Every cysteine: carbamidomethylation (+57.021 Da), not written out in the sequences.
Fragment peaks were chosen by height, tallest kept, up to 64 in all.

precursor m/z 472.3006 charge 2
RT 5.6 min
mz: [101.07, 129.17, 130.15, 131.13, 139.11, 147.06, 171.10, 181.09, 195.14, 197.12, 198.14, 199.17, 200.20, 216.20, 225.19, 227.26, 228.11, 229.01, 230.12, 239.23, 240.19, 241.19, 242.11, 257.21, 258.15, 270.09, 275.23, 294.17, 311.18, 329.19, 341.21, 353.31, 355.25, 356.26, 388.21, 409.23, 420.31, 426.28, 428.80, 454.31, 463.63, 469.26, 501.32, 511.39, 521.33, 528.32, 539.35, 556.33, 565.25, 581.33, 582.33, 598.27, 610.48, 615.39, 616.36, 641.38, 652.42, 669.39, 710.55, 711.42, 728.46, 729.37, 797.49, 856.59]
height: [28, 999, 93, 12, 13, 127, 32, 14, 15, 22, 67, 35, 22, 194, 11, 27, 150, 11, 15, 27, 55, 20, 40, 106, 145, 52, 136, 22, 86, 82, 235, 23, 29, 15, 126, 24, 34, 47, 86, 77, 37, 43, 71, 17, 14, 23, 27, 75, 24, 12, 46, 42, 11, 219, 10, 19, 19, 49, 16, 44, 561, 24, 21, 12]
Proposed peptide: SQLQVLKK
Match probability: 0.55
Other candidates: QSLQVLKK, probability 0.15; KEAQVLKK, probability 0.05
Precursor neutral mass: 942.587 Da
Annotated peaks (best match): y1 +K (147.06) | y2 +K (275.23) | y3 +L (388.21) | y5 +QV (615.39) | y6 +L (728.46) | y7^2+ +Q (428.80) | b2 +SQ (216.20) | b3 +L (329.19) | b5 +QV (556.33) | b6 +L (669.39) | b7 +K (797.49) | y1-H2O (129.17) | y2-H2O (257.21) | y2-NH3 (258.15) | y6-NH3 (711.42) | b2-H2O (198.14) | b3-H2O (311.18) | b5-NH3 (539.35) | a5 (528.32) | y5 iso1 (616.36) | y6 iso1 (729.37)

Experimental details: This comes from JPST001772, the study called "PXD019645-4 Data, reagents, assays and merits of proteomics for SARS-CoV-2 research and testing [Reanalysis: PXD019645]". For digestion, trypsin was used. The experiment used Orbitrap Fusion Lumos as its mass spectrometer. Fragments were measured at unit resolution, so match them within 0.5 m/z.